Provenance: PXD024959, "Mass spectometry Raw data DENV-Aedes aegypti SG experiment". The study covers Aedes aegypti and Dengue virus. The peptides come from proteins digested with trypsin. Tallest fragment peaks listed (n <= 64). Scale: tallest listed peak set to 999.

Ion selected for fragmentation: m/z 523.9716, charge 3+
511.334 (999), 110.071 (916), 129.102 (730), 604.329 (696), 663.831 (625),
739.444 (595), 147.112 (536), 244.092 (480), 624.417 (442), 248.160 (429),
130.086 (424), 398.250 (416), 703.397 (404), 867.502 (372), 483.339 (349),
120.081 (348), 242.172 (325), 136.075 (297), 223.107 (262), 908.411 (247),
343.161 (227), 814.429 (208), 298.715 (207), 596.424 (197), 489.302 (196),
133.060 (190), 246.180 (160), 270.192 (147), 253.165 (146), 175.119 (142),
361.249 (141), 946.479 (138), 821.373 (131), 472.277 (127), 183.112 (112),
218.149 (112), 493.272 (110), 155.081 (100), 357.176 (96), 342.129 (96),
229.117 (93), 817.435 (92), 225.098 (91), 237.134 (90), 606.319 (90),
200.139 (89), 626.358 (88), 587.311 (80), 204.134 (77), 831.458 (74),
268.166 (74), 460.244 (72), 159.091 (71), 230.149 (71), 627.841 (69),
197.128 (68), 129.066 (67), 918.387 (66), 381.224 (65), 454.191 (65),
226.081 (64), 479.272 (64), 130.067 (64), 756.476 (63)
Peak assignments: 147.112 y1 +K | 248.160 y2 +T | 489.302 y4 +QI | 604.329 y5 +D | 703.397 y6 +V | 831.458 y7 +Q | 946.479 y8 +D | 270.192 b2 +IR | 398.250 b3 +Q | 511.334 b4 +L | 624.417 b5 +L | 739.444 b6 +D | 867.502 b7 +Q | 129.102 y1-H2O | 130.086 y1-NH3 | 230.149 y2-H2O | 472.277 y4-NH3 | 814.429 y7-NH3 | 253.165 b2-NH3 | 381.224 b3-NH3 | 483.339 a4 | 596.424 a5 | 229.117 int. LD | 244.092 int. DQ | 343.161 int. DQV | 357.176 int. LDQ
Plausible peptides:
#1 IRQLLDQVDQITK (99%)
Mods: none | Elemental formula: C68H120N20O22 | Calculated monoisotopic mass: 1568.8886 Da | Error: +2.8 ppm | Intensity explained: 59% | Cleavages seen: 10 of 12 | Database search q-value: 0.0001 | Organism: Aedes aegypti | Precursor neutral mass: 1568.893 Da